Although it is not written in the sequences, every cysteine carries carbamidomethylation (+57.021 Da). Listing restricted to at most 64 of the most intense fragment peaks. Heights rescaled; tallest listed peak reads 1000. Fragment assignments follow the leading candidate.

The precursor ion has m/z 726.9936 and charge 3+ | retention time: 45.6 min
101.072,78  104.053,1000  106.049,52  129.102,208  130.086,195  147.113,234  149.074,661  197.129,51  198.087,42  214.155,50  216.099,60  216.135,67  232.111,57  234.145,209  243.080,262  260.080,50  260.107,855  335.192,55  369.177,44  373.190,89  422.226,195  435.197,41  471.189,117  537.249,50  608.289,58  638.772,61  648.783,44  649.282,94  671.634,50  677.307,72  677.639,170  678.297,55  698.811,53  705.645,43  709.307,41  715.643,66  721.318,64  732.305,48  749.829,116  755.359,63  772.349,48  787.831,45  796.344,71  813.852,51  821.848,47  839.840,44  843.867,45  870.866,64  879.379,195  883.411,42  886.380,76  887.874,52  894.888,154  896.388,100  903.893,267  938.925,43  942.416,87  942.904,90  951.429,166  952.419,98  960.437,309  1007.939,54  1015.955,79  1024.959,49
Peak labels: 147.113 = y1+ +K, 234.145 = y2+ +S, 335.192 = y3+ +T, 422.226 = y4+ +S, 537.249 = y5+ +D, 608.289 = y6+ +A, 755.359 = y7+ +F, 883.411 = y8+ +Q, 796.344 = y14++, 903.893 = y16++ +SQ, 960.437 = y17++ +L, 260.107 = b2+ +MQ, 373.190 = b3+ +L, 129.102 = y1-H2O+, 130.086 = y1-NH3+, 216.135 = y2-H2O+, 369.177 = y7-H2O++, 787.831 = y14-NH3++, 894.888 = y16-H2O++, 951.429 = y17-H2O++, 1015.955 = y18-NH3++, 243.080 = b2-NH3+, 232.111 = a2+, 721.318 = parent-NH3+++, 198.087 = int SQ-H2O, 216.099 = int SQ, 101.072 = immonium Q, 104.053 = immonium M
Matches:
1) MQLSQSLDNLQQFADSTSK and a calcium ion in place of two protons (+37.947 Da), position not fixed by the fragments - 90%

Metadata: Sampled organism(s): Salmo salar. Serum diluted in Tris/SDS buffer, reduced with DTT, FASP clean-up, iodoacetamide alkylation, trypsin digestion, C18 StageTip desalting; 60 min C18 nanoLC gradient, Q Exactive data-dependent top-12 HCD, label-free. Proteolytic enzyme: trypsin. Run on Q Exactive, fragmented with HCD.